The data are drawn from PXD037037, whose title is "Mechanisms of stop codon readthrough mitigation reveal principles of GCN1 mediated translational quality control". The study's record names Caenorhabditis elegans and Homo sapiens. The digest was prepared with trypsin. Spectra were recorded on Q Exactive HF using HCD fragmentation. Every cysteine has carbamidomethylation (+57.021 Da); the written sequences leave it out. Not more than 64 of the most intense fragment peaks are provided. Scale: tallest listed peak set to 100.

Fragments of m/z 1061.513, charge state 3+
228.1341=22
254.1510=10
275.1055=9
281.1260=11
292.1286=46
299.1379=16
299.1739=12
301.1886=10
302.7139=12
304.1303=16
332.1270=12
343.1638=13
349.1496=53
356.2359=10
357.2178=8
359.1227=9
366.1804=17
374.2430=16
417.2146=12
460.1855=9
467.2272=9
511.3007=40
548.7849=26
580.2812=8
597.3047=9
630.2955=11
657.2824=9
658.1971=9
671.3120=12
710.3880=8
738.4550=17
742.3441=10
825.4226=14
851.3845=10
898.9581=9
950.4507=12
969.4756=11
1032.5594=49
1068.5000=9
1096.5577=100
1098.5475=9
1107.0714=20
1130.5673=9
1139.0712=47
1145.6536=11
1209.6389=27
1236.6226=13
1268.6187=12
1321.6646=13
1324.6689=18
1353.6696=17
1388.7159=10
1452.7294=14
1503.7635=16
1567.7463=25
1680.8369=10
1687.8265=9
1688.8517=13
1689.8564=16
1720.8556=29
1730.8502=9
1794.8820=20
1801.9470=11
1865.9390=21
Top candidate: GQYQGLSGDPNSLANLDQDLPNNM(ox)IHQVK, probability 99%
Monoisotopic mass: 3181.5098 Da | Share of listed intensity explained: 66% | Bond coverage: 14 of 28 | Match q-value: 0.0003 | From protein: UDP-Glucose Glycoprotein glucosylTransferase (uggt-1, Q9GPA0) | Residues: 1382-1410 | Organism: Caenorhabditis elegans | Precursor neutral mass: 3181.517 Da
Fragment ions:
228.1341: int(NL)
281.1260: int(PNS-H2O)
292.1286: int(QY)
299.1379: int(PNS)
299.1739: int(QGL)
332.1270: b3-NH3
343.1638: int(NLD)
349.1496: b3
357.2178: y3-NH3
359.1227: int(DQD)
374.2430: y3
460.1855: b4-NH3
511.3007: y4
548.7849: y9++
597.3047: int(PNSLAN)
630.2955: b6-NH3
1032.5594: y9-CH4SO
1096.5577: y9
1107.0714: y20-CH4SO++
1130.5673: y20-NH3++
1139.0712: y20++
1209.6389: y10
1268.6187: y23++
1321.6646: y25-CH4SO++
1324.6689: y11
1353.6696: y25++
1452.7294: y12
1503.7635: y13-CH4SO
1567.7463: y13
1680.8369: y14
1794.8820: y15
1865.9390: y16